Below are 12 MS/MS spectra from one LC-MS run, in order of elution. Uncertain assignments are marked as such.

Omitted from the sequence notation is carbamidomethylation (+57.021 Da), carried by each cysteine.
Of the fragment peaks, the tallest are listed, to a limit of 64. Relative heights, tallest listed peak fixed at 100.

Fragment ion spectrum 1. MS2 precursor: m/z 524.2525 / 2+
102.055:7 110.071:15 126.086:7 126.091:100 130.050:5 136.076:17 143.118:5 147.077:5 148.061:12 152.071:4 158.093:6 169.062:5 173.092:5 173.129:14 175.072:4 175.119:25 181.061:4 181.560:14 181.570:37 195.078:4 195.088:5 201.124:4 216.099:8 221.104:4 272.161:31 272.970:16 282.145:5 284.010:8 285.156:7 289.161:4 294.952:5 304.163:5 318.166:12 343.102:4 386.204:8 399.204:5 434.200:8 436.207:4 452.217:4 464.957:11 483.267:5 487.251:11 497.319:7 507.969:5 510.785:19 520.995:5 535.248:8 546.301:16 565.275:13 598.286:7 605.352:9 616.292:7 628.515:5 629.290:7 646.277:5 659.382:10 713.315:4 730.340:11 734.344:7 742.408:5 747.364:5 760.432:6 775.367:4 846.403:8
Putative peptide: TK[Acetyl]NTENK[Acetyl]E (prob. 85%) / something else (prob. 15%)
Modified residues: acetylation on K2 and acetylation on K7
Share of listed intensity explained: 34%
Protein match: Uncharacterized protein YGL159W (YGL159W, P53110)
Taxon: Saccharomyces cerevisiae
Neutral mass: 1046.490 Da
Explained peaks: Imm-K(ac)-NH3 126.091, b2 272.161, y2 318.166, y1 148.061, b4 487.251, b6 730.340, b3 386.204, b5 616.292, b5-H2O 598.286, Imm-E 102.055, y1-H2O 130.050, Imm-K(ac) 143.118, b6-NH3 713.315

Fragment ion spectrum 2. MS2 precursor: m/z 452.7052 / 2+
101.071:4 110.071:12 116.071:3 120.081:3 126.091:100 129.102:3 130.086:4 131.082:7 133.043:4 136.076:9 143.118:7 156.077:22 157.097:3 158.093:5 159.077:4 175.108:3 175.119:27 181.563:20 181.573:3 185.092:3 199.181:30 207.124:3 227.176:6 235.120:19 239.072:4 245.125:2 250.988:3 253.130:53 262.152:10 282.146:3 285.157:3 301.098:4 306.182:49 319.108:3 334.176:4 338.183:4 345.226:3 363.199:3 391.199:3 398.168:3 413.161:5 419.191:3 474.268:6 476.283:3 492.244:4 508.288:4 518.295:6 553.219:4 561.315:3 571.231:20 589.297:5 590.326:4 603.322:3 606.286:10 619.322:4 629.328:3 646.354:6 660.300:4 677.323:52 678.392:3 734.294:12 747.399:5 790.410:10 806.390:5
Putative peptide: K[Acetyl]YGTCPH (prob. 99%)
Modified residues: acetylation on K1
Share of listed intensity explained: 53%
Protein match: Asparagine--tRNA ligase, cytoplasmic (DED81, P38707)
Taxon: Saccharomyces cerevisiae
Neutral mass: 903.396 Da
Explained peaks: Imm-K(ac)-NH3 126.091, y2 253.130, a2 306.182, y1 156.077, y5 571.231, y2-H2O 235.120, y6 734.294, Imm-H 110.071, Imm-Y 136.076, a1 143.118, y3 413.161, b4 492.244, int(GTC-H2O) 301.098, y5-H2O 553.219, Imm-C(cam) 133.043, b2 334.176, b3 391.199, int(GTC) 319.108, a3 363.199

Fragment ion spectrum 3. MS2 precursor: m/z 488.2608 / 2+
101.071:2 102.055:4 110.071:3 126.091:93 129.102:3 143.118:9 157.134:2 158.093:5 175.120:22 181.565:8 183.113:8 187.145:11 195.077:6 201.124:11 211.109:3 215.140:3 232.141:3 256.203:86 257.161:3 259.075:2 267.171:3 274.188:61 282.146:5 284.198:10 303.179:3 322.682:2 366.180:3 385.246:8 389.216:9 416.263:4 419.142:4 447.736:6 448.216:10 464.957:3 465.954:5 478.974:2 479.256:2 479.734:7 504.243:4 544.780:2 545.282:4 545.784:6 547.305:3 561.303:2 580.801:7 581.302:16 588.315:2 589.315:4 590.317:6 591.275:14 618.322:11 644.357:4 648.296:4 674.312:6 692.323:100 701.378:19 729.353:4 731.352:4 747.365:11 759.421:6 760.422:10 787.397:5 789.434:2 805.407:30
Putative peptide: K[Acetyl]LTSDDVR (prob. 99%)
Modified residues: acetylation on K1
Share of listed intensity explained: 68%
Protein match: Pyruvate carboxylase 1 (PYC1, P11154)
Taxon: Saccharomyces cerevisiae
Neutral mass: 974.507 Da
Explained peaks: y6 692.323, Imm-K(ac)-NH3 126.091, a2 256.203, y2 274.188, y7 805.407, y1 175.120, y5 591.275, int(LT-CO) 187.145, b2 284.198, y3 389.216, a1 143.118, b3 385.246, y6-H2O 674.312, y7-H2O 787.397, y1-NH3 158.093, int(TSDD) 419.142, y4 504.243, y2-NH3 257.161, int(LT) 215.140, b2-NH3 267.171, parent-H2O++ 479.256

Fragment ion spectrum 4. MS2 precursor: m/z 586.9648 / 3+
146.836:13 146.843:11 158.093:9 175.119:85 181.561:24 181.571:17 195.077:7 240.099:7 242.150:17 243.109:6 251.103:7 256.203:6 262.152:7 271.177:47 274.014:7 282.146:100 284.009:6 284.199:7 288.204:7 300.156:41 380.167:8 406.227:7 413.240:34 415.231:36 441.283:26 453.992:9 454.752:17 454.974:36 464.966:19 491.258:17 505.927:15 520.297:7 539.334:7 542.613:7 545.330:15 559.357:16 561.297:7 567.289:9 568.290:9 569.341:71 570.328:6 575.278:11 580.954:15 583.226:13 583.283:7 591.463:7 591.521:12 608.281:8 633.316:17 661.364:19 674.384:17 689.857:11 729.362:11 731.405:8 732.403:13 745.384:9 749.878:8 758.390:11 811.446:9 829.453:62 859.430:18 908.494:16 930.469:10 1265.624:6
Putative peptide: NQHLDQNPHDLTK[Acetyl]R as its M+1 isotope (prob. 99%)
Modified residues: acetylation on K13
Share of listed intensity explained: 30%
Protein match: Pre-rRNA-processing protein IPI1 (IPI1, P38803)
Taxon: Saccharomyces cerevisiae
Neutral mass: 1757.873 Da (M+1 peak)
Explained peaks: y1 175.119, y4-H2O++ 271.177, y5 674.384, y10++ 633.316, y7++ 454.752, y7 908.494, y4 559.357, parent-NH3+++ 580.954, y12+++ 505.927, y12++ 758.390, y11++ 689.857, y6 811.446, y1-NH3 158.093, y9-NH3++ 567.289, b5 608.281, y12-NH3++ 749.878, b3 380.167, y6++ 406.227, b2 243.109, y10 1265.624

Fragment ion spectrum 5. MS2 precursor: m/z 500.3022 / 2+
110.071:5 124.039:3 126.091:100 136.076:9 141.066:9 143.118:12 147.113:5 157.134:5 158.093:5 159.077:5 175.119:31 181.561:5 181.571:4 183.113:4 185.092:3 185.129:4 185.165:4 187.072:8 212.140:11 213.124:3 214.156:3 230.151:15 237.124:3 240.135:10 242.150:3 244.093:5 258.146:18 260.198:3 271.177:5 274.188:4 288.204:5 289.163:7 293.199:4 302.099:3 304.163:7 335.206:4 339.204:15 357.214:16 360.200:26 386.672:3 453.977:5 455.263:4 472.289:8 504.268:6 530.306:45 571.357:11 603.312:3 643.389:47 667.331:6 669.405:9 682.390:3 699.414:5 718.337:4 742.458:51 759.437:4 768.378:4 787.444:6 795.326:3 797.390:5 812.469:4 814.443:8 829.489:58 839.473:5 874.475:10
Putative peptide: K[Acetyl]SVIK[Acetyl]ANR (prob. 90%)
Modified residues: acetylation on K1 and acetylation on K5
Share of listed intensity explained: 66%
Protein match: Transcriptional regulatory protein RXT2 (RXT2, P38255)
Taxon: Saccharomyces cerevisiae
Neutral mass: 998.590 Da
Explained peaks: Imm-K(ac)-NH3 126.091, y7 829.489, y6 742.458, y5 643.389, y4 530.306, y1 175.119, y3 360.200, b2 258.146, b3 357.214, a2 230.151, b3-H2O 339.204, a1 143.118, b2-H2O 240.135, y2 289.163, y1-NH3 158.093, y7-NH3 812.469, int(K[Acetyl]A) 242.150, int(K[Acetyl]A-CO) 214.156

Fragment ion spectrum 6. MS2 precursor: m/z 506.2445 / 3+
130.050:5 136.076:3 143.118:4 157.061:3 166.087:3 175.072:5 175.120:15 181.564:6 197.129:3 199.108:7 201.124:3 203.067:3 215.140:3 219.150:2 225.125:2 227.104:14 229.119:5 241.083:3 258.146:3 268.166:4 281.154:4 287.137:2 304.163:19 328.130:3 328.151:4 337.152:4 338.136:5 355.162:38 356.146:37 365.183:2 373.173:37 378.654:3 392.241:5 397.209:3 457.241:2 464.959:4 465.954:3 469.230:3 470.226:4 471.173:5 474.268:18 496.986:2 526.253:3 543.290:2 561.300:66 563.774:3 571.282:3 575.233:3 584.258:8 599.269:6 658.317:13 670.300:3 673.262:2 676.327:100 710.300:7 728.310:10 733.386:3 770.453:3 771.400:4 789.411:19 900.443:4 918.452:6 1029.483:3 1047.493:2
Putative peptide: DSK[Acetyl]PEELDSK[Acetyl]ER (prob. 90%)
Modified residues: acetylation on K3 and acetylation on K10
Share of listed intensity explained: 83%
Protein match: Heat shock protein 104 (HSP104, P31539)
Taxon: Saccharomyces cerevisiae
Neutral mass: 1515.712 Da
Explained peaks: y5 676.327, y4 561.300, b3-H2O 355.162, b3-NH3 356.146, b3 373.173, y6 789.411, y2 304.163, y3 474.268, y1 175.120, b4-NH3++ 227.104, y5-H2O 658.317, b6 728.310, int(PEELD) 584.258, b6-H2O 710.300, y7 918.452, b5 599.269, int(LD) 229.119, a2 175.072, b4 470.226, y4++ 281.154, Imm-K(ac) 143.118, y6-H2O 771.400, int(K[Acetyl]P) 268.166, y7-H2O 900.443, int(SK[Acetyl]) 258.146, int(PEEL) 469.230, y8-H2O 1029.483, y9-H2O++ 563.774, int(LD-CO) 201.124, int(K[Acetyl]PEE) 526.253, b2 203.067, int(K[Acetyl]PE) 397.209, y2-NH3 287.137, y3-NH3 457.241, y8 1047.493, y4-H2O 543.290

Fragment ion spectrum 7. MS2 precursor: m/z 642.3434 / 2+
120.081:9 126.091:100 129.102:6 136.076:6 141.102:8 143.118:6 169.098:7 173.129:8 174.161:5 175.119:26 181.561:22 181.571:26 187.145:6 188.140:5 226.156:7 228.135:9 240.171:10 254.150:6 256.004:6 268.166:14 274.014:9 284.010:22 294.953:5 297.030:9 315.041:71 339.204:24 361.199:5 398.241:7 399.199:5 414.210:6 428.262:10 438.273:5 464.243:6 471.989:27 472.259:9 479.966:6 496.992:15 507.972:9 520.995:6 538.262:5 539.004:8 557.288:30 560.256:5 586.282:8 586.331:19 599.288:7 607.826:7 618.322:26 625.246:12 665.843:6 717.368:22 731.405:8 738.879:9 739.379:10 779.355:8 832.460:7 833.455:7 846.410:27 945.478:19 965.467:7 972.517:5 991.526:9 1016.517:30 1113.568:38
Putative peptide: K[Acetyl]PAVEGK[Acetyl]EWR (prob. 90%)
Modified residues: acetylation on K1 and acetylation on K7
Share of listed intensity explained: 41%
Neutral mass: 1282.672 Da
Explained peaks: Imm-K(ac)-NH3 126.091, y9 1113.568, y9++ 557.288, y8 1016.517, y6 846.410, y1 175.119, b3 339.204, y5 717.368, y7 945.478, b2 268.166, a2 240.171, y7-H2O++ 464.243, a1 143.118, y2 361.199, b4 438.273

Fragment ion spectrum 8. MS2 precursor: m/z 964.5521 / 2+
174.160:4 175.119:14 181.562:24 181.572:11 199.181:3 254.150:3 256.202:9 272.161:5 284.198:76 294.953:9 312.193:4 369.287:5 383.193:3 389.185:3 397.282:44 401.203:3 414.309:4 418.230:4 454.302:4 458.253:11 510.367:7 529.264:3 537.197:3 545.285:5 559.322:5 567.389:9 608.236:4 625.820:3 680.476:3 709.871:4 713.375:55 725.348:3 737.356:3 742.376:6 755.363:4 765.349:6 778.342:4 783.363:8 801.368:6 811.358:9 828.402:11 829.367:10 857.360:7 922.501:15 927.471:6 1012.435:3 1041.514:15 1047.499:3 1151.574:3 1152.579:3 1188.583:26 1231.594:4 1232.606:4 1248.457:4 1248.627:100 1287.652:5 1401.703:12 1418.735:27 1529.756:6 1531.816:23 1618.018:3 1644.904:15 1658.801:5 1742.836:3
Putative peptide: IK[Acetyl]IIK[Acetyl]PNDSYIK[Acetyl]VDR (prob. 90%)
Modified residues: acetylation on K2, acetylation on K5 and acetylation on K12
Share of listed intensity explained: 54%
Protein match: Serine/threonine-protein phosphatase 2B catalytic subunit A1 (CNA1, P23287)
Taxon: Saccharomyces cerevisiae
Neutral mass: 1927.090 Da
Explained peaks: y10 1248.627, b2 284.198, b3 397.282, y11 1418.735, y12 1531.816, y7 922.501, y13 1644.904, y1 175.119, y11-NH3 1401.703, int(K[Acetyl]IIK[Acetyl]) 567.389, a2 256.202, b4 510.367, a3 369.287, y4 559.322, y10-NH3 13C 1232.606, y11++ 709.871, y10-NH3 1231.594, y9 13C 1152.579, y9 1151.574, b5 680.476

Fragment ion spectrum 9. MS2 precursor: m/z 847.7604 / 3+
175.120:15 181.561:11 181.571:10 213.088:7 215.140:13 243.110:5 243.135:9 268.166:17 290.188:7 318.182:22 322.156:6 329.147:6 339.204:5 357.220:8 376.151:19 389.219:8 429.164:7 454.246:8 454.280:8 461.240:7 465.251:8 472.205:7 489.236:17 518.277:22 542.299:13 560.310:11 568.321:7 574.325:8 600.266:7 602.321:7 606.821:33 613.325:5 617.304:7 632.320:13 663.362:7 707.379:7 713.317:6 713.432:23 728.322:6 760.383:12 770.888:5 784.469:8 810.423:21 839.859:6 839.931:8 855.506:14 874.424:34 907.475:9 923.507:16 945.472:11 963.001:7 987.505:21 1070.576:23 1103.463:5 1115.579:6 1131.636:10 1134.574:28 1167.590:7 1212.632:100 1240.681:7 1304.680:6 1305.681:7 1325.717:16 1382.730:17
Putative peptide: IGEDANQPDYLLPK[Acetyl]ANFHMK[Acetyl]R (prob. 90%)
Modified residues: acetylation on K14 and acetylation on K20
Share of listed intensity explained: 34%
Protein match: Protein SPA2 (SPA2, P23201)
Taxon: Saccharomyces cerevisiae
Neutral mass: 2540.259 Da
Explained peaks: y9 1212.632, y9++ 606.821, int(PDY) 376.151, int(PDYL) 489.236, y10 1325.717, y1 175.120, y7 945.472, y14++ 907.475, b6 600.266, y15-NH3++ 963.001, int(PDYLL) 602.321, y10++ 663.362, b7 728.322, y8 1115.579, y4 613.325, b10 1103.463, int(PK[Acetyl]A) 339.204

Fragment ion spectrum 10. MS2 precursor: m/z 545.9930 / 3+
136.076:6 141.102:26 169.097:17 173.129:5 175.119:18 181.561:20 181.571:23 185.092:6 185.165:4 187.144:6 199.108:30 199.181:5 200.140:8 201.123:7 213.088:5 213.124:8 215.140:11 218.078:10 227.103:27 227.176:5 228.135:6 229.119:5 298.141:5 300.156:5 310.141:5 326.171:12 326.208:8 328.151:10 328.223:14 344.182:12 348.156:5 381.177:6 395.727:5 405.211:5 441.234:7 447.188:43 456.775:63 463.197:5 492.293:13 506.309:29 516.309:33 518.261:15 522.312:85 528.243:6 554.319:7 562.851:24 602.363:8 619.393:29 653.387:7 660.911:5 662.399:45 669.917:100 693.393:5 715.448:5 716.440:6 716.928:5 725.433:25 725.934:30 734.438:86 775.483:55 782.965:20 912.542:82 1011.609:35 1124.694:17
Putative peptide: APETLLVHLK[Acetyl]K[Acetyl]FR (prob. 90%)
Modified residues: acetylation on K10 and acetylation on K11
Share of listed intensity explained: 78%
Protein match: Ubiquitin carboxyl-terminal hydrolase 10 (UBP10, P53874)
Taxon: Saccharomyces cerevisiae
Neutral mass: 1634.957 Da
Explained peaks: y10++ 669.917, y11++ 734.438, y12+++ 522.312, y6 912.542, y6++ 456.775, y5 775.483, y4 662.399, y7 1011.609, y11-H2O++ 13C 725.934, int(PE-CO) 199.108, y7++ 506.309, y9++ 619.393, int(PE) 227.103, a2 141.102, y11-H2O++ 725.433, y8++ 562.851, y12++ 782.965, y1 175.119, y8 1124.694, b2 169.097, int(TLL) 328.223, y3 492.293, int(ETL) 344.182, int(ETL-H2O) 326.171, int(TL) 215.140, int(PET) 328.151, int(PETLL) 554.319, int(PETLLV) 653.387, int(PETL) 441.234, b4-H2O 381.177, int(TL-CO) 187.144, y10-H2O++ 660.911, int(LL-CO) 199.181, b3 298.141, int(LL) 227.176, int(PET-H2O) 310.141

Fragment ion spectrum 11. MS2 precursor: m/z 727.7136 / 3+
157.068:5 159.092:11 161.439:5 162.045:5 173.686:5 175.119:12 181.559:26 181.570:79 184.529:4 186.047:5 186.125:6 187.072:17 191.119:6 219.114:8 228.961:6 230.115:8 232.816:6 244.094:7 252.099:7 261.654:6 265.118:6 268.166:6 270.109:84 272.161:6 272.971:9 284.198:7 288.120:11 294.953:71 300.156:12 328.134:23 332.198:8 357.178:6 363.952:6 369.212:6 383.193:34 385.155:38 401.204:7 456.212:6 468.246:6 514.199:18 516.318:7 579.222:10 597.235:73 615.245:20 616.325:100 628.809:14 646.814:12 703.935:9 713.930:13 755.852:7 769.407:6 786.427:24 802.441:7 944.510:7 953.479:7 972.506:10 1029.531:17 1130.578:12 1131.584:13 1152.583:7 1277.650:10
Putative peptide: YEGGLK[Acetyl]TLFTGWK[Acetyl]PNMVR (prob. 35%) / something else (prob. 65%)
Neutral mass: 2180.119 Da
Explained peaks: y5 616.325, y6 786.427, y8 1029.531, y9 13C 1131.584, y1 175.119, y9 1130.578, y5-NH3++ 300.156, Imm-W 159.092, y10 1277.650, y7 972.506, b10 1152.583, int(EGG) 244.094, y6-NH3 769.407, a2 265.118, int(EGGL) 357.178

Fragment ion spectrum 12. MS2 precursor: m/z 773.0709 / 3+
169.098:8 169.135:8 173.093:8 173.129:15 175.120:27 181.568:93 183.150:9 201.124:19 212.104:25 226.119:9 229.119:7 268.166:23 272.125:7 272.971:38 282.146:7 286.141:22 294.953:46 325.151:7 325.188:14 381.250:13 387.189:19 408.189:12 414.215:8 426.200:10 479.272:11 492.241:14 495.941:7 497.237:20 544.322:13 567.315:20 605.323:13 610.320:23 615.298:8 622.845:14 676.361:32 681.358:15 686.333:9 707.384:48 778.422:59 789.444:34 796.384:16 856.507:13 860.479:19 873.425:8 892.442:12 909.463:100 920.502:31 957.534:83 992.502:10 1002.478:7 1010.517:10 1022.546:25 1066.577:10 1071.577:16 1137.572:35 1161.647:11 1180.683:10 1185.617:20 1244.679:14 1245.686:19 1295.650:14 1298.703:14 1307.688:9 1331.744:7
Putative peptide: NDPK[Acetyl]IADLTK[Acetyl]DIMAYNAALR (prob. 75%) / something else (prob. 25%)
Neutral mass: 2316.191 Da
Explained peaks: b8 909.463, y7 778.422, y6 707.384, y10 1137.572, y1 175.120, y9 1022.546, b5 610.320, int(PK[Acetyl]IAD) 567.315, b4 497.237, int(TK[Acetyl]D) 387.189, b7 796.384, b6 681.358, b11 1295.650, y5 544.322, int(PK[Acetyl]I) 381.250, b8-NH3 892.442, b9-H2O 992.502, b9 1010.517, y11 1307.688

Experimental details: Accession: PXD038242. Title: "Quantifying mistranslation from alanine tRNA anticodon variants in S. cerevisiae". The sample was taken from Saccharomyces cerevisiae. Bead-beating lysis, reduction/alkylation, LysC digestion (or Sulfo-NHS acetylation plus trypsin for Lys variants), C18 stage-tip desalting; C18 nanoLC 95-min gradient, Orbitrap Eclipse data-dependent HCD MS/MS. Conditions of this sample: material: cells; medium: medium lacking leucine and uracil. Digestion enzyme: trypsin. Fragmentation was carried out by HCD, with Orbitrap Eclipse as the instrument.